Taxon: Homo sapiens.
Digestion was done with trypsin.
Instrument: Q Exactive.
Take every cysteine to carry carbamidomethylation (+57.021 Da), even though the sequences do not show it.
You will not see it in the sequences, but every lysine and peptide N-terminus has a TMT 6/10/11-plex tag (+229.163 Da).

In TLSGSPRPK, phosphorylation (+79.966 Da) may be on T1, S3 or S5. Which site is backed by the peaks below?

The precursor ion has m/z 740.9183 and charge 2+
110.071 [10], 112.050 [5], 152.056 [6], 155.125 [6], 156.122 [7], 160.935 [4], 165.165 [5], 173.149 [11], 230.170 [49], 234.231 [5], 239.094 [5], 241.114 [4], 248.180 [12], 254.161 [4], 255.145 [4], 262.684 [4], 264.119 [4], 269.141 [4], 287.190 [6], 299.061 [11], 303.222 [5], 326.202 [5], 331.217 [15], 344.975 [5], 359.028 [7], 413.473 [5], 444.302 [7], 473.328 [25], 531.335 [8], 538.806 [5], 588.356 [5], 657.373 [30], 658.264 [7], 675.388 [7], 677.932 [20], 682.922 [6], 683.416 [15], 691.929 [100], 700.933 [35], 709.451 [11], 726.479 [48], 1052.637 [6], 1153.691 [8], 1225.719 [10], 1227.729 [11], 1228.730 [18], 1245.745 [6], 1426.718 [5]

The evidence from b3+ at 531.335 and b4+ at 588.356 fits S5 and not S3. The site that agrees with b1+ at 331.217, b2+ at 444.302 and b3+ at 531.335 is S5 and not T1. Modified at S5: TLSGS(ph)PRPK.

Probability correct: 99%
Fragment matches:
230.17 → tag ion
254.16 → int(PR)
303.22 → a1+
331.22 → b1+
444.30 → b2+
473.33 → y2+
531.34 → b3+
588.36 → b4+
657.37 → b5-H3PO4+
691.93 → parent-H3PO4++
709.45 → y4-NH3+
726.48 → y4+
1052.64 → y8-H3PO4+